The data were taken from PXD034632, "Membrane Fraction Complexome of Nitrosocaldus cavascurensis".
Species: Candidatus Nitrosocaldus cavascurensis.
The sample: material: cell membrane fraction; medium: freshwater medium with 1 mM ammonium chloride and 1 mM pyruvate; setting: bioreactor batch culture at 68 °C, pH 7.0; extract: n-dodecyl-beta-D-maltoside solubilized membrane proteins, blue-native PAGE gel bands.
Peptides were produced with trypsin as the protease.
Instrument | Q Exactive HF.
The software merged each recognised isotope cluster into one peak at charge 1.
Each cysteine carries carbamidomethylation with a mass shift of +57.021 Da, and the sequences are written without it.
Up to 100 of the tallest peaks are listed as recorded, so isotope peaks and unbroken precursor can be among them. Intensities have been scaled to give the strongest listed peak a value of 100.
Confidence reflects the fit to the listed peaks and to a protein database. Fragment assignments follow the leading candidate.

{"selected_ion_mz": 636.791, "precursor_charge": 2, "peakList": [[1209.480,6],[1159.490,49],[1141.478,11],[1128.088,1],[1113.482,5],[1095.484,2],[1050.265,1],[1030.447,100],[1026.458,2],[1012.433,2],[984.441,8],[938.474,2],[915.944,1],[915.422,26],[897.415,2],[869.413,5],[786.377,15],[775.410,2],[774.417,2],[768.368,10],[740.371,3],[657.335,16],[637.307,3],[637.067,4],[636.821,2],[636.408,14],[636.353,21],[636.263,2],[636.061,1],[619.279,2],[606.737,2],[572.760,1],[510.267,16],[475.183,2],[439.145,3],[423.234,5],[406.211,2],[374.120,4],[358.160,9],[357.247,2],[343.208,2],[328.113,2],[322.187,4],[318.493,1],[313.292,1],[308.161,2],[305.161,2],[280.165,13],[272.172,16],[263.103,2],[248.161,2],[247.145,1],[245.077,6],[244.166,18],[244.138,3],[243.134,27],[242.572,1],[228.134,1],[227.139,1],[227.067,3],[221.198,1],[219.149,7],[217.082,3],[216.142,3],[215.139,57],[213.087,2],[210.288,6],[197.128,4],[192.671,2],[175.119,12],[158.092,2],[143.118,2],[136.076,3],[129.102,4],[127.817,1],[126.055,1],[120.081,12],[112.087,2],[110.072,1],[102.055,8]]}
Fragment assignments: 175.119 = y1+ +R | 322.187 = y2+ +F | 423.234 = y3+ +T | 510.267 = y4+ +S | 657.335 = y5+ +F | 786.377 = y6+ +T(+27.99) | 915.422 = y7+ +E | 1030.447 = y8+ +D | 1159.490 = y9+ +E | 243.134 = b2+ +IE | 358.160 = b3+ +D | 158.092 = y1-NH3+ | 305.161 = y2-NH3+ | 406.211 = y3-NH3+ | 768.368 = y6-H2O+ | 897.415 = y7-H2O+ | 1012.433 = y8-H2O+ | 1141.478 = y9-H2O+ | 215.139 = a2+ | 217.082 = int(ED-CO) | 227.067 = int(ED-H2O) | 245.077 = int(ED) | 374.120 = int(EDE) | 102.055 = imm. E | 112.087 = imm. R-NH3 | 120.081 = imm. F | 216.142 = a2+ M+1 | 244.138 = b2+ M+1
Peptide: IEDET(+27.99)FSTFR (90%)
Modified residues: formylation on T5
Explained intensity: 67%
Cleavages seen: 9 of 9
Source protein: Ammonia monooxygenase subunit B (amoB, A0A2I7UGI0)
Location: 44-53
Order not shown by the fragments: none